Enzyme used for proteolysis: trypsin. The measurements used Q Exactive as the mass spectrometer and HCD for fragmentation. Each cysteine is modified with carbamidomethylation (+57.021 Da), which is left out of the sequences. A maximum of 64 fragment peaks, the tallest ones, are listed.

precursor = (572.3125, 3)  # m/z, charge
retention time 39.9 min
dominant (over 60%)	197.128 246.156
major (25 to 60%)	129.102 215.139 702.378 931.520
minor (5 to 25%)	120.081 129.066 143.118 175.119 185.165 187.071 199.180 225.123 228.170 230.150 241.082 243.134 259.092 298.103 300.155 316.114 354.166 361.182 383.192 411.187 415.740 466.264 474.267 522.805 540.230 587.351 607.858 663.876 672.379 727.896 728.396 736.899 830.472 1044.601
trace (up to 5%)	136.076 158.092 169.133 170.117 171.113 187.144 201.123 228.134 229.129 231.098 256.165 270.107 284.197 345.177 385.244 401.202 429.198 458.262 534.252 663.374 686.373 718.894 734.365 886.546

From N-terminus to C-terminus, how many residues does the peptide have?
The peptide has 15 residues.

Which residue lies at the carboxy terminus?
Arginine, written R.

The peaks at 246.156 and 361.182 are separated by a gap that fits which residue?
Between the peaks lies a gap of 115.026, matching aspartate (D), for which the residue mass is 115.027.

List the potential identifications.
EIEEGLITKDLLDAR
Confidence in the match: 0.99

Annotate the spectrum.
175.119 y1, 246.156 y2, 361.182 y3, 474.267 y4, 587.351 y5, 702.378 y6, 830.472 y7, 415.740 y7++, 931.520 y8, 466.264 y8++, 1044.601 y9, 522.805 y9++, 607.858 y11++, 672.379 y12++, 736.899 y13++, 243.134 b2, 158.092 y1-NH3, 229.129 y2-NH3, 663.374 y12-H2O++, 727.896 y13-H2O++, 225.123 b2-H2O, 354.166 b3-H2O, 540.230 b5-H2O, 215.139 a2, 143.118 internal GL-CO, 171.113 internal GL, 187.071 internal EG, 230.150 internal TK, 231.098 internal EE-CO, 241.082 internal EE-H2O, 259.092 internal EE, 284.197 internal GLI, 298.103 internal EEG-H2O, 300.155 internal EGL, 316.114 internal EEG, 345.177 internal TKD, 385.244 internal GLIT, 429.198 internal IEEG, 458.262 internal ITKD, 663.876 y12-H2O++ iso1, 728.396 y13-H2O++ iso1

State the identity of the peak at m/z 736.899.
The ion observed at m/z 736.899 is y13++. It represents the last 13 residues (EEGLITKDLLDAR), charge 2+.

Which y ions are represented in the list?
y1, y2, y3, y4, y5, y6, y7, y8, y9, y11, y12 and y13.

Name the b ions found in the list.
b2.